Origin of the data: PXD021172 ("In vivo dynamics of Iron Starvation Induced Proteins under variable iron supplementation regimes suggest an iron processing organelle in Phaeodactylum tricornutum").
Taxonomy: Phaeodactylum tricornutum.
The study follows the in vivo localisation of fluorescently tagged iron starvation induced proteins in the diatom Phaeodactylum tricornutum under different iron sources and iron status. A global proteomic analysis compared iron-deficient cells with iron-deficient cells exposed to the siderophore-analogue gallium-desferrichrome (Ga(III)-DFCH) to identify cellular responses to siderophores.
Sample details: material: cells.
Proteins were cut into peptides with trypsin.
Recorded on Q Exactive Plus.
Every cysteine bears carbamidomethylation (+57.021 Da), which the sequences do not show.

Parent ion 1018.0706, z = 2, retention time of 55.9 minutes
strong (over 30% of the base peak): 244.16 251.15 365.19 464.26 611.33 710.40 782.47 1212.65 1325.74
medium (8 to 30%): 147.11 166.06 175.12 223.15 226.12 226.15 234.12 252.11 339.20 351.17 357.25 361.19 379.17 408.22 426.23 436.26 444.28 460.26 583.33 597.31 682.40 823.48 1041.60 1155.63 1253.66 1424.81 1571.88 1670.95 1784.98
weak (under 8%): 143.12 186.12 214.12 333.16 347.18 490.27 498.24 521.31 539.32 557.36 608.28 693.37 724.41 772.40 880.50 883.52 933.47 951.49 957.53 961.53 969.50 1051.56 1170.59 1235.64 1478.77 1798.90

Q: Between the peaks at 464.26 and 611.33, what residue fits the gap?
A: Spacing 147.07 -> phenylalanine (F), residue mass 147.07.

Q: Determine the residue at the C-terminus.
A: The residue is lysine (K).

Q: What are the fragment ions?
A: 147.11 y1; 186.12 int NV-CO; 214.12 int NV; 223.15 a2; 226.12 int PQ; 226.15 y2-H2O; 244.16 y2; 251.15 b2; 252.11 int HN; 339.20 int PQI; 347.18 b3-H2O; 351.17 int HNV; 357.25 y3; 361.19 int NVF; 365.19 b3; 426.23 int PQIS; 436.26 a4; 444.28 y4; 460.26 int NVFV; 464.26 b4; 498.24 int HNVF; 539.32 int PQISL; 557.36 y5; 583.33 a5; 611.33 b5; 682.40 a6; 693.37 b6-NH3; 710.40 b6; 782.47 y7; 823.48 b7; 880.50 b8; 883.52 y8; 961.53 y18^2; 1051.56 b10; 1155.63 y11; 1212.65 y12; 1235.64 b12-H2O; 1253.66 b12; 1325.74 y13; 1424.81 y14; 1478.77 b14; 1571.88 y15; 1670.95 y16; 1784.98 y17

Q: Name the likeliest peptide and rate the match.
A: LHNVFVIGNGTTPQISLPK (prob. 0.99)

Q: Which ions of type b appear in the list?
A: b2, b3, b4, b5, b6, b7, b8, b10, b12 and b14.

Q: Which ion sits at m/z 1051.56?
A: The signal at m/z 1051.56 corresponds to b10, namely the first 10 residues (LHNVFVIGNG), charge 1+.